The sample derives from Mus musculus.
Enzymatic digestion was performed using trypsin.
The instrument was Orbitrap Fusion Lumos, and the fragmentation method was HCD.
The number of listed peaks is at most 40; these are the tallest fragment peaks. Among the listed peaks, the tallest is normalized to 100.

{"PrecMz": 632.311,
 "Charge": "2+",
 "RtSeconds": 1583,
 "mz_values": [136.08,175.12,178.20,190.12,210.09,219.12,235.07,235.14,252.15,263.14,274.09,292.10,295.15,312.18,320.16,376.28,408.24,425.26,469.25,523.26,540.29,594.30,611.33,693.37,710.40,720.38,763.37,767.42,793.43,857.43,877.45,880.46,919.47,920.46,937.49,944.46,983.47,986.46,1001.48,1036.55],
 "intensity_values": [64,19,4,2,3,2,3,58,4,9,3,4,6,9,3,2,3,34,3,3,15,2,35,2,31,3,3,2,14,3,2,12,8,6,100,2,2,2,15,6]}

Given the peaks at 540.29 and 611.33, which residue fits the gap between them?
A gap of 71.04 fits alanine (A), residue mass 71.04.

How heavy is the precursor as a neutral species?
1262.607 Da, which is the difference m/z − 1.00728 multiplied by 2.

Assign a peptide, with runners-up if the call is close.
YVGSM[Oxidation]VADIHR - very high, 99%

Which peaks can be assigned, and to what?
- 136.08: imm. Y
- 175.12: y1
- 235.07: int SM[Oxidation]
- 235.14: a2
- 263.14: b2
- 274.09: int GSM[Oxidation]-H2O
- 292.10: int GSM[Oxidation]
- 295.15: y2-NH3
- 312.18: y2
- 320.16: b3
- 408.24: y3-NH3
- 425.26: y3
- 523.26: y4-NH3
- 540.29: y4
- 594.30: y5-NH3
- 611.33: y5
- 693.37: y6-NH3
- 710.40: y6
- 793.43: y7-CH4SO
- 857.43: y7
- 880.46: y8-CH4SO
- 937.49: y9-CH4SO
- 944.46: y8
- 983.47: y9-H2O
- 1001.48: y9
- 1036.55: y10-CH4SO

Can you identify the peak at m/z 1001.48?
The ion at m/z 1001.48 is y9, corresponding to the last 9 residues (GSMVADIHR), charge 1+.

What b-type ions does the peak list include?
b2 and b3.